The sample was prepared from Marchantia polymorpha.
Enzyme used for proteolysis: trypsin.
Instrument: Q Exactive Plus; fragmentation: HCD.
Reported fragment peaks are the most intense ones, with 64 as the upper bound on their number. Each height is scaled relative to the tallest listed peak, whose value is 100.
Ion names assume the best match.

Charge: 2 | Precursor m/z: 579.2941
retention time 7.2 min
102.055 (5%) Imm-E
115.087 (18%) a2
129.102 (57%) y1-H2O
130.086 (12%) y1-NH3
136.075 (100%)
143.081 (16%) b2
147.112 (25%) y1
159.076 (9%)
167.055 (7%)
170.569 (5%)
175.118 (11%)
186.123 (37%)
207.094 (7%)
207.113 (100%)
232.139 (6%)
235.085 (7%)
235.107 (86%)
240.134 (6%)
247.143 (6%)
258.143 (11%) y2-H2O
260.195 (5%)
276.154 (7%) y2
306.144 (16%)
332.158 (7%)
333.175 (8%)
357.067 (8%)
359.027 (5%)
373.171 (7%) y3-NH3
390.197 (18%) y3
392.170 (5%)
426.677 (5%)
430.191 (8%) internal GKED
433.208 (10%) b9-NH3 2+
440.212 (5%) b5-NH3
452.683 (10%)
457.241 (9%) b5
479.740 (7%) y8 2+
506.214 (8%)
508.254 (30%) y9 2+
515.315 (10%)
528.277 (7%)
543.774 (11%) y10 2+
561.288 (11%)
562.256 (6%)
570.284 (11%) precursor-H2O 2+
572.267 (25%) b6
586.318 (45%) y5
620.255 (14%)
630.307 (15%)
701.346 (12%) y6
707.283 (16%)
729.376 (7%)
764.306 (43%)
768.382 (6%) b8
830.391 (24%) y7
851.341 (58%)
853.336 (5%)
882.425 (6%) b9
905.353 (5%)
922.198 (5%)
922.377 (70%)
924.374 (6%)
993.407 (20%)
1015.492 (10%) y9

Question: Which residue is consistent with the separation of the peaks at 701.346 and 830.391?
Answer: The residue mass of glutamate (E) is 129.043, which matches the gap of 129.045.

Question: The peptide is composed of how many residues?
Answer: It has 11 residues.

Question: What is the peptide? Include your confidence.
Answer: AAGKEDPVNEK
Confidence in the match: 99%
Next best: -
Probably co-isolated: YAASGSNNC(cam)GR, 2+, precursor 578.74. Ions: y1 at 175.118, y2 at 232.139, b2 at 235.107, b3 at 306.144, y3 at 392.170, y4 at 506.214, y5 at 620.255, y6 at 707.283, y7 at 764.306, y8 at 851.341, y9 at 922.377, y10 at 993.407